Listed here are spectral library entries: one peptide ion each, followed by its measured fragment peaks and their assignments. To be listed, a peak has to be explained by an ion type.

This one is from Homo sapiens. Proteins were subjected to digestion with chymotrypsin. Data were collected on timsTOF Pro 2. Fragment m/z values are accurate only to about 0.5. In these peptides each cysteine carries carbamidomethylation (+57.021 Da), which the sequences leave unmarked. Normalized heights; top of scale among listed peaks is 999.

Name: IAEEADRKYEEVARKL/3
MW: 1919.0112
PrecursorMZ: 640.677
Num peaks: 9
416.33 107 y3
603.00 999 y15^3 or b10^2
703.91 128 y11^2
715.46 147 y6
739.42 539 y12^2
752.88 107 b13^2
803.93 295 y13^2
868.46 673 y14^2
903.97 955 y15^2
Estimated confidence: 99%

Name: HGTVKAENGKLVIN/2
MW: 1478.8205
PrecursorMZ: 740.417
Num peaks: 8
523.32 113 b5
568.34 377 y5-H2O or b11^2
617.87 982 b12^2
671.91 189 y13^2
674.41 999 b13^2
723.40 220 b7
731.42 282 precursor-H2O^2
957.53 62 y9
Estimated confidence: 99%